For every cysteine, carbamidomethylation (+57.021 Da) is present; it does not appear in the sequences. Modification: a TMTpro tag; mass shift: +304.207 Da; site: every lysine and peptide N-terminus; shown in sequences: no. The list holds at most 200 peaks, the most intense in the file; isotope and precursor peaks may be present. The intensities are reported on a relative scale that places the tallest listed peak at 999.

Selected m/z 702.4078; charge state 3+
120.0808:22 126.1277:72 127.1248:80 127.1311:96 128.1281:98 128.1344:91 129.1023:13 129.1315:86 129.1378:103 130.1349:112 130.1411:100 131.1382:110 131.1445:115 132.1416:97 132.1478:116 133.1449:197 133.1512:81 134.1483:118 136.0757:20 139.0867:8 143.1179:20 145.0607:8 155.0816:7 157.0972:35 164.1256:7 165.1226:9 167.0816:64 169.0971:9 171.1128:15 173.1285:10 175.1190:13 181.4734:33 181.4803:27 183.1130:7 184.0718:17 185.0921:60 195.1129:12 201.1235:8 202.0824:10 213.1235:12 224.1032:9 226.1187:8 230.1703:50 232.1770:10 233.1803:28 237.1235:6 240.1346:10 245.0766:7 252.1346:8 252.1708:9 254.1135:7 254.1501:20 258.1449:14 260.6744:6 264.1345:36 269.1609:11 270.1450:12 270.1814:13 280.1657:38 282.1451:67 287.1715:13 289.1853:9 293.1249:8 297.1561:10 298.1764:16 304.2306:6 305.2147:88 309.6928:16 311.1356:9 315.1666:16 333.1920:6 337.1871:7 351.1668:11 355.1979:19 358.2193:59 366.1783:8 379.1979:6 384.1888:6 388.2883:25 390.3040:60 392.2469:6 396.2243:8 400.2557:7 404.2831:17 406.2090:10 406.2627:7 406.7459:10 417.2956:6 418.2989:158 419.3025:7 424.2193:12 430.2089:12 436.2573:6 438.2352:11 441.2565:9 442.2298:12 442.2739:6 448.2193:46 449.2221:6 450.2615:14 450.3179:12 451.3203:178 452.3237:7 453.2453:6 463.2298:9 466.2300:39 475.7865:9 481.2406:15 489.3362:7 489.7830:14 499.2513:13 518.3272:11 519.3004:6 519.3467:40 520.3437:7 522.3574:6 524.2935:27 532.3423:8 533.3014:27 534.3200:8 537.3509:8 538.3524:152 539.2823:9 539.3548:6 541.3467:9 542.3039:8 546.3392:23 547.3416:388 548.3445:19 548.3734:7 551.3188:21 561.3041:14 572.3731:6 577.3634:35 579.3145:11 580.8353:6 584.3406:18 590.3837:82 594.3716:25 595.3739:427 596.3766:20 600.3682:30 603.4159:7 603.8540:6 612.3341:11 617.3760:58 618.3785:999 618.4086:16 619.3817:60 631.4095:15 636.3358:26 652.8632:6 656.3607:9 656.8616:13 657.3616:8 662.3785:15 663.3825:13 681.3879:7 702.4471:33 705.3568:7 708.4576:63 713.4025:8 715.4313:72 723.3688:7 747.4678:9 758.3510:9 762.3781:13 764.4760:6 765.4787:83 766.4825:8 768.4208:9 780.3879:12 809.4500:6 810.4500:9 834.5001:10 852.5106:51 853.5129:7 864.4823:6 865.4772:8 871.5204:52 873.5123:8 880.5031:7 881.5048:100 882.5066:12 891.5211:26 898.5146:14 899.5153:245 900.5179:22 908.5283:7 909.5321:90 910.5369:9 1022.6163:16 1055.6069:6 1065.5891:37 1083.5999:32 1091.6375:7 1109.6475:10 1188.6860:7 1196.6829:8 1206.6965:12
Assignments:
- 126.1277: reporter
- 127.1248: reporter
- 127.1311: reporter
- 128.1281: reporter
- 128.1344: reporter
- 129.1315: reporter
- 129.1378: reporter
- 130.1349: reporter
- 130.1411: reporter
- 131.1382: reporter
- 131.1445: reporter
- 132.1416: reporter
- 132.1478: reporter
- 133.1449: reporter
- 133.1512: reporter
- 134.1483: reporter
- 143.1179: int LG-CO
- 145.0607: int GS
- 157.0972: int PS-CO
- 167.0816: int PS-H2O
- 169.0971: int AP
- 171.1128: int LG
- 173.1285: int SL-CO
- 183.1130: int SL-H2O
- 184.0718: int GSG-H2O
- 185.0921: int PS
- 195.1129: int PP
- 201.1235: int SL
- 202.0824: int GSG
- 240.1346: int SLG-H2O
- 258.1449: int SLG
- 260.6744: y2-H2O 2+
- 264.1345: int PPS-H2O
- 280.1657: int PSL-H2O
- 282.1451: int PPS
- 289.1853: y3-H2O 2+
- 298.1764: int PSL
- 305.2147: tag ion
- 315.1666: int LGSG
- 355.1979: int PSLG
- 379.1979: int PPSP
- 390.3040: a1
- 418.2989: b1
- 419.3025: b1 M+1
- 442.2298: int PSLGS
- 451.3203: y1
- 452.3237: y1 M+1
- 466.2300: int PPSPS
- 499.2513: int PSLGSG
- 519.3467: a2
- 520.3437: y2-H2O
- 538.3524: y2
- 539.2823: int PSPSLG
- 539.3548: y2 M+1
- 547.3416: b2
- 548.3445: b2 M+1
- 577.3634: y3-H2O
- 579.3145: int PPSPSL
- 590.3837: a3
- 595.3739: y3
- 596.3766: y3 M+1
- 600.3682: b3-H2O
- 603.8540: y10 2+
- 618.3785: b3
- 619.3817: b3 M+1
- 708.4576: y4
- 715.4313: b4
- 747.4678: y5-H2O
- 765.4787: y5
- 766.4825: y5 M+1
- 834.5001: y6-H2O
- 852.5106: y6
- 853.5129: y6 M+1
- 871.5204: a6
- 881.5048: b6-H2O
- 882.5066: b6-H2O M+1
- 891.5211: y7-H2O
- 899.5153: b6
- 900.5179: b6 M+1
- 909.5321: y7
- 910.5369: y7 M+1
- 1022.6163: y8
- 1055.6069: a8
- 1065.5891: b8-H2O
- 1083.5999: b8
- 1091.6375: y9-H2O
- 1109.6475: y9
- 1188.6860: y10-H2O
- 1196.6829: b9
- 1206.6965: y10
Rank 1: LEAPPSPSLGSGLGSK
How sure: confident, 99%
Precursor mass error: -0.4 ppm; Bond coverage: 14 of 15; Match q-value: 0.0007

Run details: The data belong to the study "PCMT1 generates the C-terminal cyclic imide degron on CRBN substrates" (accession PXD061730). Organisms in this study: Homo sapiens and Mus musculus. The proteins had been digested by trypsin. Spectra were recorded on Orbitrap Eclipse using HCD fragmentation.